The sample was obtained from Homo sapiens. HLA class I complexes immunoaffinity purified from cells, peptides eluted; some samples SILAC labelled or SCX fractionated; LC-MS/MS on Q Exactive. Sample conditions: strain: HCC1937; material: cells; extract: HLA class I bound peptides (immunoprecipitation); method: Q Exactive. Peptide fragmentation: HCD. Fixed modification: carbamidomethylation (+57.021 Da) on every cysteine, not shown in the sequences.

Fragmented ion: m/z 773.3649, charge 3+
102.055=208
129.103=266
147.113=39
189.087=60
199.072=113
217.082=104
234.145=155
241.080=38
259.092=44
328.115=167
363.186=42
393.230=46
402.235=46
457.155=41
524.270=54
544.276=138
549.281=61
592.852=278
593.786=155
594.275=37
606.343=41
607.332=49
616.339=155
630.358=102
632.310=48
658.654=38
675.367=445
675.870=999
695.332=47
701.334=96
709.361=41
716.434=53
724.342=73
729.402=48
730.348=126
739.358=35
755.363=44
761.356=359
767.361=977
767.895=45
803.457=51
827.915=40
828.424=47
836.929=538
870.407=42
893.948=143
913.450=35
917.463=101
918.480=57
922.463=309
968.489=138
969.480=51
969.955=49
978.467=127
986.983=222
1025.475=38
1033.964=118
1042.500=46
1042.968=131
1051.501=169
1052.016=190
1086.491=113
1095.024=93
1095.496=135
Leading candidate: ESEEGNPVRGSEEDSPKKESK
Assignment confidence: near certain, 99%
Calculated mass: 2317.0670 Da
Precursor mass error: +2.5 ppm
Backbone bonds with an ion: 14 of 20
Organism: Homo sapiens
Measured neutral mass: 2317.073 Da
Residues the ladder does not order: P7-G10, S11-E12, P16-K18
Annotated peaks:
- a1+, 102.055
- y1-H2O+, 129.103
- y1+, 147.113
- a2+, 189.087
- b2-H2O+, 199.072
- b2+, 217.082
- y2+, 234.145
- internal EE-H2O, 241.080
- internal EE, 259.092
- b3-H2O+, 328.115
- y3+, 363.186
- y7-H2O++, 393.230
- y7++, 402.235
- b4-H2O+, 457.155
- y9++, 524.270
- y11++, 632.310
- y19+++, 701.334
- y6+, 716.434
- y13-NH3++, 730.348
- prec-H2O+++, 767.361
- y7+, 803.457
- y15-H2O++, 827.915
- y15-NH3++, 828.424
- y15++, 836.929
- y16++, 893.948
- y17-H2O++, 913.450
- y8+, 918.480
- y17++, 922.463
- b18-NH3++, 969.955
- b18++, 978.467
- y18++, 986.983
- b19-H2O++, 1033.964
- y19-H2O++, 1042.500
- b19++, 1042.968
- y19++, 1051.501
- b20++, 1086.491
- y20++, 1095.024